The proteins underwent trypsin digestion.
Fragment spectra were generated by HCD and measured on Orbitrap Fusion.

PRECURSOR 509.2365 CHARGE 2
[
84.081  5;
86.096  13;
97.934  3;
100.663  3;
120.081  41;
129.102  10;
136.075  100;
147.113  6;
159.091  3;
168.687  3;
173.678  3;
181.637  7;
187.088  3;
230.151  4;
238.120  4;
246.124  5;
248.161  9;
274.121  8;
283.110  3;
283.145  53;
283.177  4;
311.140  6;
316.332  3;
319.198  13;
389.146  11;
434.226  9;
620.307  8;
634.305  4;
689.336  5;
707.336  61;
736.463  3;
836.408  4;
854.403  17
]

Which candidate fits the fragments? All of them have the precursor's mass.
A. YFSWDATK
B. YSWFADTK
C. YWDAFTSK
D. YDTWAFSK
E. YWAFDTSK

YFSWDATK, choice A.

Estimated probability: 99%
Ion assignments:
imm. K-17 84.081
imm. F 120.081
y1-18 129.102
imm. Y 136.075
y1 147.113
imm. W 159.091
y2-18 230.151
SW-28 internal 246.124
y2 248.161
SW internal 274.121
a2 283.145
b2 311.140
y3 319.198
SWD internal 389.146
y4 434.226
y5 620.307
y6 707.336
y7 854.403